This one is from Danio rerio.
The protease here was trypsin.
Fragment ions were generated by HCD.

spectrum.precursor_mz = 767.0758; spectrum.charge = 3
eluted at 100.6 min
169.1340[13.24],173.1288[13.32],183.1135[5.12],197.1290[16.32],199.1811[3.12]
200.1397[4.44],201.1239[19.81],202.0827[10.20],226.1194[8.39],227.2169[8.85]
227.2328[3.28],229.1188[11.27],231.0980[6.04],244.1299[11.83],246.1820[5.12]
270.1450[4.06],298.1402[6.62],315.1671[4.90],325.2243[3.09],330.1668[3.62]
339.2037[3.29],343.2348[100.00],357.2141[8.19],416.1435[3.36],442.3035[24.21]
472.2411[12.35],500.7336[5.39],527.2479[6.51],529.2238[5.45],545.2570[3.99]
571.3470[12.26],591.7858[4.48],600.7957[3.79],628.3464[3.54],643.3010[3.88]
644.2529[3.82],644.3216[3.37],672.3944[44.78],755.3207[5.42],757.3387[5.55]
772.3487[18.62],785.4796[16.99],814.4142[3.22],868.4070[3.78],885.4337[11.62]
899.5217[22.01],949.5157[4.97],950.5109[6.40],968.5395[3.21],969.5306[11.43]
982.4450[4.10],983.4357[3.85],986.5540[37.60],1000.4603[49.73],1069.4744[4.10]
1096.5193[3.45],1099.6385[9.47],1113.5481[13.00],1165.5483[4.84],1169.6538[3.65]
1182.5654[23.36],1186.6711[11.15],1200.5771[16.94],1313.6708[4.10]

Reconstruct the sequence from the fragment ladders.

The 3+ precursor at m/z 767.0758 corresponds to a neutral mass of 2298.206 Da.

y ladder, read from the C-terminal end, beginning with water plus a proton (19.018):
y2 246.1820: +227.1642 = a gap, perhaps K + V
y3 343.2348: +97.0528 = P
y4 442.3035: +99.0687 = V
y5 571.3470: +129.0435 = E
y6 672.3944: +101.0474 = T
y7 785.4796: +113.0852 = L/I
y8 899.5217: +114.0421 = N
y9 986.5540: +87.0323 = S
y10 1099.6385: +113.0845 = L/I
y11 1186.6711: +87.0326 = S
MH+ exceeds the last y ion by 1112.54, corresponding to residues left unassigned

The b-ion series, read from the N-terminus, with a start of 1.007 (one proton):
b2 244.1299: +243.1226 = a gap, perhaps D + K, or R + S
b3 357.2141: +113.0842 = L/I
b4 472.2411: +115.0270 = D
b6 643.3010: +171.0599 = a gap, perhaps G + N
b7 772.3487: +129.0477 = E
b8 885.4337: +113.0850 = L/I
b9 1000.4603: +115.0266 = D
b10 1113.5481: +113.0878 = L/I
b11 1200.5771: +87.0290 = S
b12 1313.6708: +113.0937 = L/I

That gives (243.1226 Da)LD(171.0599 Da)ELDLSLSNLTEVP(227.1642 Da); these steps do not settle the rest. L is written for L/I.

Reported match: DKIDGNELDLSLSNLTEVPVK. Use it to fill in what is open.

The gap of 243.1226 is DK, calculated 243.122.
The gap of 171.0599 is GN, calculated 171.064.
The gap of 227.1642 is VK, calculated 227.163.
Peptide mass: 2298.195 Da (calculated).

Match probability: 0.99
Peak labels:
ion	m/z
y2	246.1820
y3	343.2348
y4	442.3035
y5	571.3470
y6	672.3944
y7	785.4796
y8	899.5217
y9	986.5540
y10	1099.6385
y11	1186.6711
b2	244.1299
b3	357.2141
b4	472.2411
b6	643.3010
b7	772.3487
b8	885.4337
b9	1000.4603
b9^2	500.7336
b10	1113.5481
b11	1200.5771
b11^2	600.7957
b12	1313.6708
b15^2	814.4142
y3-H2O	325.2243
y9-H2O	968.5395
y9-NH3	969.5306
y11-NH3	1169.6538
b2-H2O	226.1194
b3-H2O	339.2037
b7-NH3	755.3207
b8-NH3	868.4070
b9-H2O	982.4450
b9-NH3	983.4357
b10-NH3	1096.5193
b11-H2O	1182.5654
b11-H2O^2	591.7858
int VP-CO	169.1340
int LS-CO	173.1288
int LS-H2O	183.1135
int VP	197.1290
int LS	201.1239
int SN	202.0827
int ID	229.1188
int TE	231.0980
int LSN	315.1671
int TEV	330.1668
int DGNE	416.1435